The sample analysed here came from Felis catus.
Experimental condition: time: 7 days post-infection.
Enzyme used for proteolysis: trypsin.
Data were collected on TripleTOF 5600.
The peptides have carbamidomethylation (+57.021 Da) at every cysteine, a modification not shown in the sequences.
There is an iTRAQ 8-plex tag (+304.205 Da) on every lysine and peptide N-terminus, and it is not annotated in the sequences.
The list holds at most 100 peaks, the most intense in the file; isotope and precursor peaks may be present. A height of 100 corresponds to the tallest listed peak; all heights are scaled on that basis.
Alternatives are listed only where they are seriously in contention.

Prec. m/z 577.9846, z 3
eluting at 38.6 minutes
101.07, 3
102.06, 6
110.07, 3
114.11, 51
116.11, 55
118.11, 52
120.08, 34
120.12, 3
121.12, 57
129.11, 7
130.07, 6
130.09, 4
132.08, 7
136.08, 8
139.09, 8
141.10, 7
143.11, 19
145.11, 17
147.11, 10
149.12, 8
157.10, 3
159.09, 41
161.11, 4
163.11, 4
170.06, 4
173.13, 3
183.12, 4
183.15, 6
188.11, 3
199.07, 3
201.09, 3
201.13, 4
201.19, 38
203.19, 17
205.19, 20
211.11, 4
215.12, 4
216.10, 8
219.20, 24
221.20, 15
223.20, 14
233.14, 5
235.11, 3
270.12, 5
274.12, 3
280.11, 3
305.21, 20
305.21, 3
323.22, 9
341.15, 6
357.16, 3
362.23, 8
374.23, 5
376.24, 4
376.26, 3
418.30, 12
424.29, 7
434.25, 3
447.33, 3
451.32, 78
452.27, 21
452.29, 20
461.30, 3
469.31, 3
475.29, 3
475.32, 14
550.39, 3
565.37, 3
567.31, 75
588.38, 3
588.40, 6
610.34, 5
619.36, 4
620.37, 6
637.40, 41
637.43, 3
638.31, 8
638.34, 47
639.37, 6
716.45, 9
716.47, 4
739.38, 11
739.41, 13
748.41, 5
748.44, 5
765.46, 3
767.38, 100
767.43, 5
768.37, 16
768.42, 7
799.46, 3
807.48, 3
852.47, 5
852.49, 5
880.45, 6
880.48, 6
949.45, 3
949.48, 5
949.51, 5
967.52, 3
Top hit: FDAEISQWK
Confidence: very strong
Modifications: only the fixed ones | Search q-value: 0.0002 | Protein's organism: Felis catus | Observed mass: 1730.932 Da | Order not shown by the fragments: none
Peak annotations:
ion	m/z
tag reporter	114.11
tag reporter	116.11
tag reporter	118.11
imm(W)	159.09
cleaved tag	305.21
a1	424.29
y1	451.32
b1	452.29
b2	567.31
a3	610.34
y2-NH3	620.37
y2	637.40
b3	638.34
y3-NH3	748.44
y3	765.46
b4	767.38
y4	852.49
b5	880.48
b6-H2O	949.48
b6	967.52